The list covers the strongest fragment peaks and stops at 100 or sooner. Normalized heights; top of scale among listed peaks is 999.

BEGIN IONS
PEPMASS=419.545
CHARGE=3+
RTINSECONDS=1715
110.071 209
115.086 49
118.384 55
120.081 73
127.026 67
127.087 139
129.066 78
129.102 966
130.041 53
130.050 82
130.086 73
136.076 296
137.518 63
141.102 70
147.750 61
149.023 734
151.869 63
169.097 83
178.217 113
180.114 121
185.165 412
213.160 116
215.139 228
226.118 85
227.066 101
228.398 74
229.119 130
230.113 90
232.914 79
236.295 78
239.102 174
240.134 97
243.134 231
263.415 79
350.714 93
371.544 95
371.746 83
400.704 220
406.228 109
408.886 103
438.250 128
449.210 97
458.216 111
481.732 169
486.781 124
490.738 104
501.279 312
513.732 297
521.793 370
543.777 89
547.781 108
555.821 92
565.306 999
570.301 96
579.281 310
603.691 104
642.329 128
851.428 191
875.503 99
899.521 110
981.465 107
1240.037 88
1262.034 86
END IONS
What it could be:
1. VLEDGTKM[Oxidation]KGY (99%)
Calculated monoisotopic mass: 1255.6118 Da
Matched intensity: 23%
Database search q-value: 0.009
Organism: Homo sapiens
Precursor neutral mass: 1255.613 Da
Stretches of unproven order: G5-T6, K7-K9, G10-Y11
Peak annotations: 185.17 a2, 579.28 y10²⁺, 513.73 y9-H2O²⁺, 136.08 Y immonium, 400.70 y7²⁺, 851.43 y8-CH4SO, 239.10 y2, 642.33 y5, 213.16 b2, 458.22 y8²⁺, 449.21 y8-H2O²⁺

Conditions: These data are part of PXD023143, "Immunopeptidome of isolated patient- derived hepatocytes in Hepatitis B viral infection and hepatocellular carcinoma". Sample: Homo sapiens. Experimental condition: extract: HLA-I bound peptides (immunoprecipitation). Peptides analyzed as is, no protease digest. Tandem mass spectra were obtained on Orbitrap Fusion Lumos by means of HCD fragmentation.